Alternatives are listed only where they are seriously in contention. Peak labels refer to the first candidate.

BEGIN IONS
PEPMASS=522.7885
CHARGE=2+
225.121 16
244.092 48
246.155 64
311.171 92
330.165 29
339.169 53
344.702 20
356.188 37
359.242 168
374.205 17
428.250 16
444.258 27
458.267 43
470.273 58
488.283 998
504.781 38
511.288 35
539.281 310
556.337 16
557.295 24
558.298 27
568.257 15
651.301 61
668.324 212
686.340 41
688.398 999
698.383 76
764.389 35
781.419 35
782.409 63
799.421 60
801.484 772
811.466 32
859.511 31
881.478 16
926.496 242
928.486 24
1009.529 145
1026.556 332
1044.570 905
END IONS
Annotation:
246.155  y2 +AR
359.242  y3 +I
488.283  y4 +E
688.398  y5 +K(+72.02)
344.702  y5^2
801.484  y6 +L
458.267  y7^2 +N
244.092  b2 +EN
557.295  b4 +LK(+72.02)
686.340  b5 +E
799.421  b6 +I
470.273  y4-H2O
339.169  b3-H2O
539.281  b4-H2O
668.324  b5-H2O
781.419  b6-H2O
1044.570  precursor
330.165  int K(+72.02)E
428.250  int NLK(+72.02)
556.337  int LK(+72.02)EI
Candidates:
1) ENLK(+72.02)EIAR (good, 90%)
Mods: lactylation on K4
Molecular formula: C44H77N13O16
Matched intensity: 78%
Bond coverage: 6 of 7
Protein's organism: Mus musculus

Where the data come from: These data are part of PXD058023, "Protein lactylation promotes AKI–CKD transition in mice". The sample originates from Mus musculus. Recorded for this sample: material: kidney. The protease used was trypsin. Instrument | timsTOF Pro. Fragments with a clear isotope pattern were recalculated as singly charged ions.